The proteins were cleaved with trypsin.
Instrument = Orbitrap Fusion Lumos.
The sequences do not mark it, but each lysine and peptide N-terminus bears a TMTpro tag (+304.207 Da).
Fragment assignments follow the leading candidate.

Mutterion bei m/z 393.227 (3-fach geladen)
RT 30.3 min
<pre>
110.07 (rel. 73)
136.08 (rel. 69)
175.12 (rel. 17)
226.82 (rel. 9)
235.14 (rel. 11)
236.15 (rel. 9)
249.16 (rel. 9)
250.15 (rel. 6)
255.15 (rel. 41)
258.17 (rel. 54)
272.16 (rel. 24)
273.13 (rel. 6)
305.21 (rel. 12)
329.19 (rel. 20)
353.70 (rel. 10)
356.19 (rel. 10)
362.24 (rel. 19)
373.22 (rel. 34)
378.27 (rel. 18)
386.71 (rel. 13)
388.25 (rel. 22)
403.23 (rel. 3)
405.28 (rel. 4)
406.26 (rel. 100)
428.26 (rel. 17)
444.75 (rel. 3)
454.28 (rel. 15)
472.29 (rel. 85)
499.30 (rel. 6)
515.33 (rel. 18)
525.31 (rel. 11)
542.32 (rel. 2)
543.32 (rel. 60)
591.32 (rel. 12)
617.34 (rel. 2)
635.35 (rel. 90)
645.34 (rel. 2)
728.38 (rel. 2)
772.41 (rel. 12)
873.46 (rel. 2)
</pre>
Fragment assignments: H immonium at 110.07 | Y immonium at 136.08 | y1 at 175.12 | y2-NH3 at 255.15 | b2++ at 272.16 | whole tag at 305.21 | b3++ at 353.70 | y3-NH3 at 356.19 | y3 at 373.22 | a1 at 378.27 | y6++ at 386.71 | b4++ at 403.23 | b1 at 406.26 | b5-H2O++ at 444.75 | y4-H2O at 454.28 | y4 at 472.29 | a2 at 515.33 | b2-H2O at 525.31 | b2 at 543.32 | y5-H2O at 617.34 | y5 at 635.35 | y6 at 772.41
Proposed sequence: THYVTPR 0.99
Formula: C47[13C]7H85N13[15N]2O14
Observed mass: 1176.659 Da